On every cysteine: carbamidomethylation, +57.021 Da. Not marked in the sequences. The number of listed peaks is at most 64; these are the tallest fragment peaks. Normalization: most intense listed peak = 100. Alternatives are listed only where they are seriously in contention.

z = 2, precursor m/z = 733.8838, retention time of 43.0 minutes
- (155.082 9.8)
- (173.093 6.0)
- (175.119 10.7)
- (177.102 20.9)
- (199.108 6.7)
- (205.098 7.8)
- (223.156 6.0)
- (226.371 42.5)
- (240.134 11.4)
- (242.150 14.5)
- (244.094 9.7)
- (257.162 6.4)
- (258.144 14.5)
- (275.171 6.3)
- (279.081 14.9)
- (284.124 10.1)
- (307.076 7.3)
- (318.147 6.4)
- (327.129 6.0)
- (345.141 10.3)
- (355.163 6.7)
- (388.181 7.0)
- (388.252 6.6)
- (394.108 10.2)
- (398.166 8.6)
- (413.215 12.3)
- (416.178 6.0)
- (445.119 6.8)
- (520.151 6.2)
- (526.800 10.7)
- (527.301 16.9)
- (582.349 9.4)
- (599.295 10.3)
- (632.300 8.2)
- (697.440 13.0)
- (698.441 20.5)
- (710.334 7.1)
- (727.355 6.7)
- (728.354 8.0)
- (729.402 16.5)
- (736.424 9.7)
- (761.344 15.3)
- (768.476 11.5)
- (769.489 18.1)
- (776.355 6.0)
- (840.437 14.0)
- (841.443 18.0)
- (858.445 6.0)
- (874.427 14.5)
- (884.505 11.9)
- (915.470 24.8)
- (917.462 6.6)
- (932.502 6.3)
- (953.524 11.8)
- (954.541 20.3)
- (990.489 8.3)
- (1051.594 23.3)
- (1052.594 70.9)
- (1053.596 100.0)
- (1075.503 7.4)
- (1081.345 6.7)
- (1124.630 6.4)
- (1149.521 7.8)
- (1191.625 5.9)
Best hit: ATDGAPADAPVGVLGR (confidence 90%)
Modifications: none | Calculated monoisotopic mass: 1465.7525 Da | Mass error: +0.4 ppm | Cleavages seen: 7 of 15 | Protein: Protein Shroom2 (SHROOM2, Q13796) | Location: 1077-1092 | Taxon: Homo sapiens
Peak annotations: 175.119 = y1 | 697.440 = y7 | 768.476 = y8 | 954.541 = y10 | 1051.594 = y11 | 173.093 = b2 | 345.141 = b4 | 416.178 = b5 | 155.082 = b2-H2O | 327.129 = b4-H2O | 398.166 = b5-H2O | 388.181 = a5

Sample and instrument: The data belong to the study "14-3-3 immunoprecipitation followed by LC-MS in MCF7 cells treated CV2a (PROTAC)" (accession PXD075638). Material from Homo sapiens was analysed. Pan-14-3-3 antibody immunoprecipitation from 1 mg lysate on protein A/G magnetic beads, on-bead trypsin digestion, C18 desalting; nanoLC C18 50 cm, 68 min gradient, Orbitrap Exploris 480, DDA HCD positive mode. Sample conditions: strain: MCF7; material: cells; extract: pan-14-3-3 immunoprecipitation. Protein digestion was performed with trypsin. Instrument used: Orbitrap Exploris 480. Fragmentation used: HCD.